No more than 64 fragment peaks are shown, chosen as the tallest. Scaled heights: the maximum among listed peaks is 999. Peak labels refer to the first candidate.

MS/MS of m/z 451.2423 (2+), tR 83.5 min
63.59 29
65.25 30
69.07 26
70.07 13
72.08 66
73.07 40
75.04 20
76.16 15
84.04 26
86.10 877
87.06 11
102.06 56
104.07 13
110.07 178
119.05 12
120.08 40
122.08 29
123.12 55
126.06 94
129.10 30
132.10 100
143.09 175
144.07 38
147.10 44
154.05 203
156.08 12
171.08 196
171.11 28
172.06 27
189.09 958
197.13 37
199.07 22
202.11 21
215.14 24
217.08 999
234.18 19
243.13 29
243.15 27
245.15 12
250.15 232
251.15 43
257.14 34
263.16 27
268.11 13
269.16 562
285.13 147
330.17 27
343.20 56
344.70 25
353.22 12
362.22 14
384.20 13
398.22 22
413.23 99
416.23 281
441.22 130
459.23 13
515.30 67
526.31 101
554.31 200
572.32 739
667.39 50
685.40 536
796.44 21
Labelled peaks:
ion	m/z
y1 +L	132.10
y2 +H	269.16
y3 +F	416.23
y4 +V	515.30
y5 +G	572.32
y6 +I	685.40
y6++	343.20
b2 +SE	217.08
b3 +I	330.17
y2-H2O	251.15
y3-H2O	398.22
y7-H2O	796.44
b2-H2O	199.07
a2	189.09
int IG	171.11
int EI-CO	215.14
int EI	243.13
int FH-CO	257.14
int FH	285.13
int VFH	384.20
int GVFH	441.22
imm(V)	72.08
imm(E-H2O)	84.04
imm(L/I)	86.10
imm(E)	102.06
imm(H)	110.07
imm(F)	120.08
Possible peptides:
* SEIGVFHL [0.99]
Formula: C42H64N10O12
Mass error: -0.5 ppm
Taxon: Homo sapiens
Observed mass: 900.470 Da
Order taken from the database: S1-E2

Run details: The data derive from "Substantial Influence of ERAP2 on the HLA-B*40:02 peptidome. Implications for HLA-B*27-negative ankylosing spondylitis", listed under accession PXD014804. The sample under study is from Homo sapiens. Sample details: strain: HMy2.C1R transfected with HLA-B*40:02; material: B lymphoblastoid cells; extract: HLA class I-bound peptides (W6/32 immunoaffinity, acid elution). Sample preparation did not include digestion with a protease. For these measurements the instrument was Q Exactive and fragmentation was done by HCD.